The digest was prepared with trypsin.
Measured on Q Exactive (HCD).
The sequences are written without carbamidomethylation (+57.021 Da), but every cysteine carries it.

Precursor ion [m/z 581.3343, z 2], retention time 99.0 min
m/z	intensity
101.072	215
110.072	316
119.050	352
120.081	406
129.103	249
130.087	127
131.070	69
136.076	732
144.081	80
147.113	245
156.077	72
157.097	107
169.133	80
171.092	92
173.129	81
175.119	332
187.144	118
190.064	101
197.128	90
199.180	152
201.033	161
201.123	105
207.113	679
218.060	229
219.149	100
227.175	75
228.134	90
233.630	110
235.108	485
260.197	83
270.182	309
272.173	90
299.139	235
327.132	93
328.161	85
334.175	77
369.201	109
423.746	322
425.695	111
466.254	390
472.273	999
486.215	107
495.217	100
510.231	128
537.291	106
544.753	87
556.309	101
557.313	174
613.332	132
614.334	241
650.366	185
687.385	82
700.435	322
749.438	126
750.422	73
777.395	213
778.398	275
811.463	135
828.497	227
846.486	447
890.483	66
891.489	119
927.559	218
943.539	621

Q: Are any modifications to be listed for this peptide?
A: None to report.

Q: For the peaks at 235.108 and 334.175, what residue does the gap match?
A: Delta = 99.067; match: valine (V) (residue mass 99.068).

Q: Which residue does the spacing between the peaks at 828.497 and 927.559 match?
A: With a residue mass of 99.068, valine (V) matches the gap of 99.062.

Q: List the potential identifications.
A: SFVQAQQIIK
Conf.: confident, 99%

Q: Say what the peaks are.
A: 101.072 imm Q | 120.081 imm F | 129.103 y1-H2O | 130.087 y1-NH3 | 147.113 y1 | 207.113 a2 | 235.108 b2 | 260.197 y2 | 328.161 int. QAQ | 334.175 b3 | 700.435 y6 | 811.463 y7-NH3 | 828.497 y7 | 927.559 y8

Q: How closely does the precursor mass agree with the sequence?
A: m/z (calc) = 581.3350; error = -1.1 ppm.

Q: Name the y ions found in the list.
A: y1, y2, y6, y7 and y8.